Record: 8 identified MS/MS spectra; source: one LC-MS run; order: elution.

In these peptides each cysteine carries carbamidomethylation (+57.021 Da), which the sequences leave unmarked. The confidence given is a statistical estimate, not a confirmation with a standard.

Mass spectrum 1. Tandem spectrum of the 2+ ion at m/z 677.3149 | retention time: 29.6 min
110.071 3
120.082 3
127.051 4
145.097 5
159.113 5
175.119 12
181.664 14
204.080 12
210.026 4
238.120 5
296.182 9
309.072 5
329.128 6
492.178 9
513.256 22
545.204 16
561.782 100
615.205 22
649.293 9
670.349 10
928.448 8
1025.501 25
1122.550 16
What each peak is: y1 175.119 | a2 204.080 | b3 329.128 | y10++ 513.256 | y11++ 561.782 | y6 670.349 | y9 928.448 | y10 1025.501 | y11 1122.550
Peptide: CAPPGNSPTPAER, 90%
Mods: only the fixed ones
Theoretical neutral mass: 1352.6143 Da
Matched intensity: 65%
Bond coverage: 5 of 12
Observed mass: 1352.615 Da

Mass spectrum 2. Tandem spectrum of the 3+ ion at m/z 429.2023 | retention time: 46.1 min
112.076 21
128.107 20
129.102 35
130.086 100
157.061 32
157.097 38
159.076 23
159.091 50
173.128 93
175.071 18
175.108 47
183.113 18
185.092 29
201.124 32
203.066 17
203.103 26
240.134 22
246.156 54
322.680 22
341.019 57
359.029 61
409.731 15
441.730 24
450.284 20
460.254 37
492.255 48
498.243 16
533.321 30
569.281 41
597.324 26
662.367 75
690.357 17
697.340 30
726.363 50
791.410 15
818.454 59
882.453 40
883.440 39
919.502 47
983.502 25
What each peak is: W immonium 159.091 | a2 175.071 | b2 203.066 | y2 246.156 | y4 498.243 | y5 569.281 | y6 697.340
Peptide: SDSLWQAHDAR, 99%
Mods: none
Theoretical neutral mass: 1284.5847 Da
Matched intensity: 15%
Bond coverage: 5 of 10
Observed mass: 1284.585 Da

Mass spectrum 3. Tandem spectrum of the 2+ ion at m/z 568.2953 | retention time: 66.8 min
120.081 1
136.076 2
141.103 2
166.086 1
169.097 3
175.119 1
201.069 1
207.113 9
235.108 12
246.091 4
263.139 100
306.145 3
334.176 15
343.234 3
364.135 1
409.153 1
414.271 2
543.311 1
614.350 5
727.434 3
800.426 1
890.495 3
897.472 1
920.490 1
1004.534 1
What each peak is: Y immonium 136.076 | b2 246.091 | y3 343.234 | b3 409.153 | y4 414.271 | y5 543.311 | y6 614.350 | y7 727.434 | y8 890.495 | y9 1004.534
Peptide: MNYLAEAPVK, 90%
Mods: none
Theoretical neutral mass: 1134.5743 Da
Matched intensity: 15%
Bond coverage: 7 of 9
Observed mass: 1134.576 Da

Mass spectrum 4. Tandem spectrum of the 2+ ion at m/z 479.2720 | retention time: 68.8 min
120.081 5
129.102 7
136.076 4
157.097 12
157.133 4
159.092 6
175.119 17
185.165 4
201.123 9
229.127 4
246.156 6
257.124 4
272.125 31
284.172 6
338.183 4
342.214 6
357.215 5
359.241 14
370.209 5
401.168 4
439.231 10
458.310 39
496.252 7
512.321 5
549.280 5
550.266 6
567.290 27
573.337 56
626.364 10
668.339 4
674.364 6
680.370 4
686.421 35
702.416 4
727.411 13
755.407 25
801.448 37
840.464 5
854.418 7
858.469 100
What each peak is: a2 129.102 | b2 157.097 | y1 175.119 | y2-NH3 229.127 | y2 246.156 | b3 272.125 | y3-NH3 342.214 | y3 359.241 | internal-GDLD 401.168 | y4 458.310 | y5 573.337 | y6 686.421 | y7 801.448 | y8-H2O 840.464 | y8 858.469
Peptide: VGDLDVLAR, 99%
Mods: none
Theoretical neutral mass: 956.5291 Da
Matched intensity: 66%
Bond coverage: 8 of 8
Observed mass: 956.529 Da

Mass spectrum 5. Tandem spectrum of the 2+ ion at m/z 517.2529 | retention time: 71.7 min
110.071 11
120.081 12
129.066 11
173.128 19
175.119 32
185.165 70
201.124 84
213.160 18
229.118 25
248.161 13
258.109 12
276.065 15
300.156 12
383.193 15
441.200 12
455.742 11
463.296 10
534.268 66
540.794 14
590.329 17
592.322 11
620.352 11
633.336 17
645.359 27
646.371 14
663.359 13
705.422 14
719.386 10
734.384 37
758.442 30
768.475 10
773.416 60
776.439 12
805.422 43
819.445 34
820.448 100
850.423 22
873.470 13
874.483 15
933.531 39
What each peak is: y1 175.119 | b2 276.065 | y5 645.359 | y6 758.442 | y7 873.470
Peptide: CDLEELVR, 90%
Mods: only the fixed ones
Theoretical neutral mass: 1032.4910 Da
Matched intensity: 11%
Bond coverage: 4 of 7
Observed mass: 1032.491 Da

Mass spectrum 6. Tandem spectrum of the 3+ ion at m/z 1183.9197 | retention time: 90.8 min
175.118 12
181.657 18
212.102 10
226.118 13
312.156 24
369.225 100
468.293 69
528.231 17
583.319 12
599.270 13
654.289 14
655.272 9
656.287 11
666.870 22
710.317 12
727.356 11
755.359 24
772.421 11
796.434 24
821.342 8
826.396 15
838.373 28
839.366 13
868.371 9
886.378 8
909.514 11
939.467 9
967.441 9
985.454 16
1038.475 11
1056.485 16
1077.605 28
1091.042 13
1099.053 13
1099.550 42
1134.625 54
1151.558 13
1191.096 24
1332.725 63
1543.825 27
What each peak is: y1 175.118 | internal-PN 212.102 | internal-PQ 226.118 | internal-PVD 312.156 | y3 369.225 | y4 468.293 | internal-PVDSE 528.231 | y5 583.319 | internal-PVDSEA 599.270 | internal-PQNGEQ 654.289 | y13++ 666.870 | y15++ 772.421 | y7 796.434 | b9-H2O 868.371 | b9 886.378 | y8 909.514 | b10-H2O 967.441 | b10 985.454 | b11-H2O 1038.475 | b11 1056.485 | y10 1077.605 | y21++ 1099.053 | y11 1134.625 | b12-H2O 1151.558 | y23++ 1191.096 | y13 1332.725 | y15 1543.825
Peptide: TEPVDSEAGVALPSPQNGEQPNPTGPALNVDVPPR, 90%
Mods: none
Theoretical neutral mass: 3548.7383 Da
Matched intensity: 75%
Bond coverage: 15 of 34
Observed mass: 3548.737 Da

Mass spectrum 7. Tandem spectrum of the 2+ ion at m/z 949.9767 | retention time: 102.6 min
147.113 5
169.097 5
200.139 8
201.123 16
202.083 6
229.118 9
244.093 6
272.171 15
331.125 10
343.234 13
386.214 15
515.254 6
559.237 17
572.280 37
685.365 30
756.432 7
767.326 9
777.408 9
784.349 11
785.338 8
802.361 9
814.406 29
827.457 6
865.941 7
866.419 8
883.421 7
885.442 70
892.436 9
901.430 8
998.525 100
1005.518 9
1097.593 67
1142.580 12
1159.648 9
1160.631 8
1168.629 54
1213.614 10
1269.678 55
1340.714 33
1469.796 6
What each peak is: a2 201.123 | internal-SN 202.083 | b2 229.118 | internal-NE 244.093 | y2 272.171 | internal-SNE 331.125 | y3 386.214 | y4 515.254 | b5 559.237 | y5 572.280 | y6 685.365 | b8-H2O 784.349 | b8 802.361 | y7 814.406 | b9-H2O 883.421 | y8 885.442 | b9 901.430 | y9 998.525 | y10 1097.593 | y11 1168.629 | y12 1269.678 | y13 1340.714
Peptide: DLSNEATAVIAEIGENPR, 99%
Mods: none
Theoretical neutral mass: 1897.9381 Da
Matched intensity: 81%
Bond coverage: 13 of 17
Observed mass: 1897.939 Da

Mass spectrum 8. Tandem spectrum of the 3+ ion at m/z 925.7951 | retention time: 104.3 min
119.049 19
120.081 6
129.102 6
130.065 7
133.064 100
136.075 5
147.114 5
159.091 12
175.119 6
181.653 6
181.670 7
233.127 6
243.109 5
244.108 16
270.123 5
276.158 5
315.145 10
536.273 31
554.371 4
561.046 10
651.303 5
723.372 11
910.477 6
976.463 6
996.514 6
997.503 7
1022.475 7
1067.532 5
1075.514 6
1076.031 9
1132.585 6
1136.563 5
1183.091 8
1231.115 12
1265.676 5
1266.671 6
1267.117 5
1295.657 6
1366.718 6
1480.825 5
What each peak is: y1-H2O 129.102 | Y immonium 136.075 | y1 147.114 | W immonium 159.091 | b2 244.108 | y2 276.158 | b3 315.145 | y4 536.273 | y5 651.303 | y12-H2O++ 723.372 | y16++ 910.477 | y8 1022.475 | y19++ 1075.514 | y22++ 1231.115
Peptide: WGAPTITNDGVSIAKEIELEDPYEK, 90%
Mods: none
Theoretical neutral mass: 2774.3651 Da
Matched intensity: 34%
Bond coverage: 9 of 24
Observed mass: 2774.363 Da

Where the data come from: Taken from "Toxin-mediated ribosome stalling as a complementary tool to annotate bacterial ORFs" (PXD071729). Sample organism: Mycobacterium tuberculosis H37Rv. Proteins were digested with trypsin. Spectra were acquired on Orbitrap Eclipse.